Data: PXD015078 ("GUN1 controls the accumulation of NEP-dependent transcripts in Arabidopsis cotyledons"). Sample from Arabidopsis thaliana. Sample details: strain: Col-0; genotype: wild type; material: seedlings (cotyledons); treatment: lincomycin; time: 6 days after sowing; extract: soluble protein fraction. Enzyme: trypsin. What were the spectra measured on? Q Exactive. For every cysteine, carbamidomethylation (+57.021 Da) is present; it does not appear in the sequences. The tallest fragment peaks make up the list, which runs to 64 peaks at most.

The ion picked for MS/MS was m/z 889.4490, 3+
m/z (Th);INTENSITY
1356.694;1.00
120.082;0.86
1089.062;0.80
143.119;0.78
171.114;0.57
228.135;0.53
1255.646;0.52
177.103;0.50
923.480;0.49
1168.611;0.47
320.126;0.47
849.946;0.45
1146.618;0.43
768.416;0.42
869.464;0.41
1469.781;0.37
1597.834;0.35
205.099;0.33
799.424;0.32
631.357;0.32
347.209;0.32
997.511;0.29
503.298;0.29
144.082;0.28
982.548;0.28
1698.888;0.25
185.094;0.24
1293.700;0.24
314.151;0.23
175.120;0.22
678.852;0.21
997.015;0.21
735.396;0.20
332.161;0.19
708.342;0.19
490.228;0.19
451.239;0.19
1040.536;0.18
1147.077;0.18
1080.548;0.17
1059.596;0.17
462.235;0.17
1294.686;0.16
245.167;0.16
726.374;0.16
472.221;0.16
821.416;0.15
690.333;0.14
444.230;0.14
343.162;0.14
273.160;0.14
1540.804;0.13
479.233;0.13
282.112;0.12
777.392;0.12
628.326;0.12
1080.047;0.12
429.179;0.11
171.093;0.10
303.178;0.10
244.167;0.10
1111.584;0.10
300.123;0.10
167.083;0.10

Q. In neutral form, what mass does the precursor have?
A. (m/z − 1.00728) × 3 = 2665.325 Da.

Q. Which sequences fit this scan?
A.
1. GLGFDPSFFTGAITSGELTHQSLQR, probability 0.99

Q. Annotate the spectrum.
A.
y12	1356.694
imm F	120.082
y20^2	1089.062
a2	143.119
b2	171.114
b3	228.135
y11	1255.646
int. GF-CO	177.103
y17^2	923.480
y10	1168.611
int. GFD	320.126
y16^2	849.946
y6	768.416
y7	869.464
y13	1469.781
y15	1597.834
int. GF	205.099
y15^2	799.424
y5	631.357
y18^2+i	997.511
y4	503.298
y8	982.548
y16	1698.888
int. PS	185.094
int. PSF-H2O	314.151
y1	175.120
y12^2	678.852
y18^2	997.015
y13^2	735.396
int. PSF	332.161
b5	490.228
y19^2	1040.536
y20-NH3^2	1080.548
a5	462.235
b5-H2O	472.221
y14	1540.804
int. PSFF	479.233
int. DPS-H2O	282.112
y11^2	628.326
y20-H2O^2	1080.047
y2	303.178
y9	1111.584
int. DPS	300.123
int. PS-H2O	167.083

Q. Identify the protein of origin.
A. Uncharacterized protein At5g10460 (At5g10460, Q8RXZ5), residues 87 to 111 (other genes whose proteins hold it: 2).

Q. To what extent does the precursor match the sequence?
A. We calculate m/z 889.4452, so the error is +4.3 ppm.

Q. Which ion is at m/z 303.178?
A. The ion at m/z 303.178 is y2, corresponding to the last 2 residues (QR), charge 1+.

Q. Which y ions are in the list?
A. y1, y2, y4, y5, y6, y7, y8, y9, y10, y11, y12, y13, y14, y15, y16, y17, y18, y19 and y20.